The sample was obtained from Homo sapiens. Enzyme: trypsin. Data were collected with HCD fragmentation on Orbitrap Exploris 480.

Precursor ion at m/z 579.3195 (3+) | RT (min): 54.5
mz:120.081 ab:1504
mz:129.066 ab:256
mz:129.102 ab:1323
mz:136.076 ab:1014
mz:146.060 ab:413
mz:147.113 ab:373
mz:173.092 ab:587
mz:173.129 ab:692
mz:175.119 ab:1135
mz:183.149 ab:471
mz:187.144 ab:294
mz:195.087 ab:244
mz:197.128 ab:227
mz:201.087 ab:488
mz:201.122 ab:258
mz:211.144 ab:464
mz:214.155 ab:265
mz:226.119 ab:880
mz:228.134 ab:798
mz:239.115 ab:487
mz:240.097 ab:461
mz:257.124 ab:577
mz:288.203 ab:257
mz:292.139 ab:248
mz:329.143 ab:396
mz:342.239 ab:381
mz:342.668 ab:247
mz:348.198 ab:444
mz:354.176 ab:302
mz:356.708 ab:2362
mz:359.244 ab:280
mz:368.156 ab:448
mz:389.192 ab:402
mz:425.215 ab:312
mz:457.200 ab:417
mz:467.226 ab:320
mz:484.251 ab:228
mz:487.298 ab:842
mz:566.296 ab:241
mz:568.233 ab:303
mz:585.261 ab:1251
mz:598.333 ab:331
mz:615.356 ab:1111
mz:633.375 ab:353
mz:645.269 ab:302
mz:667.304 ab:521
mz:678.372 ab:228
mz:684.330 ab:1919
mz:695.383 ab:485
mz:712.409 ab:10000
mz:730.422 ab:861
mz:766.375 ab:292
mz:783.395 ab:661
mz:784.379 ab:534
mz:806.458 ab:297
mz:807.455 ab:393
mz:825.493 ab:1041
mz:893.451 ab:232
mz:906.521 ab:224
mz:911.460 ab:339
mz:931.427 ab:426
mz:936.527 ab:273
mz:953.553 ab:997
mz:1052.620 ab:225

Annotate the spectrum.
y1 = 175.119 | y2 = 288.203 | y3 = 359.244 | y4 = 487.298 | y5 = 615.356 | y6 = 712.409 | y6^2 = 356.708 | y7 = 825.493 | y8 = 953.553 | y9 = 1052.620 | b2 = 201.087 | b3 = 329.143 | b4 = 457.200 | b5 = 585.261 | b6 = 684.330 | b7 = 783.395 | b8 = 911.460 | y5-NH3 = 598.333 | y6-NH3 = 695.383 | y6-NH3^2 = 348.198 | y8-NH3 = 936.527 | b5-NH3 = 568.233 | b6-NH3 = 667.304 | b7-NH3 = 766.375 | b8-H2O = 893.451 | a2 = 173.092 | int IP-CO = 183.149 | int IP = 211.144 | int PQ = 226.119 | int QV = 228.134 | int QQ = 257.124 | int PQQ = 354.176 | int PQQA = 425.215 | int QQQV = 484.251

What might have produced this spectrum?
AEQQQVVQIPQQALR (very strong)